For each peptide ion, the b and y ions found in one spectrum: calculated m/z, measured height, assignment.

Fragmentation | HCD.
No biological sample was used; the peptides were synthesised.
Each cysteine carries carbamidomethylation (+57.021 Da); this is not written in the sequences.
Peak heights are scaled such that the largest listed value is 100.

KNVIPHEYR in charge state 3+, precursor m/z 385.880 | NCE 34
- 175.119 : 13 [y1]
- 243.145 : 2 [b2]
- 302.646 : 29 [y4++]
- 338.182 : 34 [y2]
- 342.214 : 8 [b3]
- 345.208 : 2 [b6++]
- 351.172 : 65 [y5++]
- 407.714 : 7 [y6++]
- 455.298 : 9 [b4]
- 467.225 : 33 [y3]
- 514.270 : 2 [y8++]
- 552.350 : 3 [b5]
- 604.284 : 27 [y4]
- 701.337 : 100 [y5]
- 814.421 : 13 [y6]

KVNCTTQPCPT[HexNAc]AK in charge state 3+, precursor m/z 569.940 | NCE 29
- 147.113 : 16 [y1]
- 218.150 : 24 [y2]
- 228.171 : 16 [b2]
- 342.214 : 11 [b3]
- 438.710 : 34 [y6++]
- 502.244 : 10 [b4]
- 545.244 : 5 [b9++]
- 603.292 : 22 [b5]
- 619.330 : 42 [y4]
- 704.340 : 32 [b6]
- 779.360 : 4 [y5]
- 832.398 : 100 [b7]
- 876.413 : 71 [y6]
- 1004.472 : 12 [y7]
- 1089.482 : 29 [b9]

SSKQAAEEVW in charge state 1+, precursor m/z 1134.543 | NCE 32
- 205.097 : 22 [y1]
- 303.166 : 33 [b3]
- 431.225 : 93 [b4]
- 502.262 : 83 [b5]
- 573.299 : 58 [b6]
- 702.342 : 52 [b7]
- 831.384 : 100 [b8]
- 930.453 : 73 [b9]

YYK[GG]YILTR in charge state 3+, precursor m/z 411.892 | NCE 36
- 175.119 : 42 [y1]
- 276.167 : 37 [y2]
- 327.134 : 5 [b2]
- 389.251 : 100 [y3]
- 502.335 : 37 [y4]
- 569.272 : 16 [b3]
- 665.398 : 29 [y5]
- 732.335 : 4 [b4]
- 907.536 : 2 [y6]

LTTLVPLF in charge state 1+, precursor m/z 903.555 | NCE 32
- 166.086 : 3 [y1]
- 215.139 : 36 [b2]
- 279.170 : 27 [y2]
- 316.187 : 55 [b3]
- 376.223 : 100 [y3]
- 429.271 : 46 [b4]
- 475.292 : 12 [y4]
- 528.339 : 9 [b5]

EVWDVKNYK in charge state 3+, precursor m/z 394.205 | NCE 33
- 147.113 : 55 [y1]
- 229.118 : 4 [b2]
- 276.661 : 9 [y4++]
- 310.176 : 38 [y2]
- 326.195 : 58 [y5++]
- 383.708 : 34 [y6++]
- 424.219 : 93 [y3]
- 476.748 : 26 [y7++]
- 552.314 : 100 [y4]
- 651.382 : 40 [y5]
- 766.409 : 60 [y6]
- 952.489 : 3 [y7]

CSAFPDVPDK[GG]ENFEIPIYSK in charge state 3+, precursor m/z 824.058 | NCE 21
- 234.145 : 3 [y2]
- 248.070 : 8 [b2]
- 319.107 : 29 [b3]
- 397.208 : 4 [y3]
- 466.175 : 31 [b4]
- 607.345 : 21 [y5]
- 678.255 : 2 [b6]
- 720.429 : 5 [y6]
- 737.817 : 2 [b12++]
- 741.385 : 3 [y11++]
- 777.324 : 17 [b7]
- 811.351 : 2 [b13++]
- 847.425 : 32 [y13++]
- 849.472 : 9 [y7]
- 875.872 : 2 [b14++]
- 896.959 : 6 [y14++]
- 932.415 : 4 [b15++]
- 954.473 : 2 [y15++]
- 996.540 : 5 [y8]
- 1002.999 : 100 [y16++]
- 1076.533 : 19 [y17++]
- 1110.583 : 4 [y9]
- 1112.052 : 10 [y18++]
- 1239.626 : 1 [y10]

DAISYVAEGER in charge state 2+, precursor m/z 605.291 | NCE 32
- 175.119 : 9 [y1]
- 187.071 : 26 [b2]
- 300.155 : 23 [b3]
- 361.183 : 15 [y3]
- 387.187 : 15 [b4]
- 490.226 : 9 [y4]
- 550.251 : 2 [b5]
- 561.263 : 45 [y5]
- 660.331 : 72 [y6]
- 823.394 : 71 [y7]
- 910.427 : 100 [y8]
- 1023.511 : 7 [y9]

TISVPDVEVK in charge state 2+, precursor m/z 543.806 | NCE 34
- 147.113 : 4 [y1]
- 215.139 : 38 [b2]
- 246.181 : 11 [y2]
- 302.171 : 12 [b3]
- 343.690 : 7 [y6++]
- 375.224 : 10 [y3]
- 474.292 : 20 [y4]
- 589.319 : 3 [y5]
- 686.372 : 100 [y6]
- 785.440 : 10 [y7]
- 872.472 : 85 [y8]

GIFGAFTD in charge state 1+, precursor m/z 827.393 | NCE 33
- 171.113 : 8 [b2]
- 235.092 : 41 [y2]
- 318.181 : 16 [b3]
- 375.203 : 26 [b4]
- 382.161 : 32 [y3]
- 446.240 : 100 [b5]
- 510.219 : 8 [y5]
- 593.308 : 31 [b6]
- 657.288 : 29 [y6]
- 694.356 : 21 [b7]

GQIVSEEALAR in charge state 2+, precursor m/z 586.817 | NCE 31
- 175.119 : 5 [y1]
- 186.087 : 100 [b2]
- 246.156 : 5 [y2]
- 299.171 : 47 [b3]
- 359.240 : 3 [y3]
- 398.240 : 5 [b4]
- 430.277 : 8 [y4]
- 485.272 : 2 [b5]
- 559.320 : 11 [y5]
- 688.362 : 12 [y6]
- 775.394 : 80 [y7]
- 874.463 : 65 [y8]
- 987.547 : 27 [y9]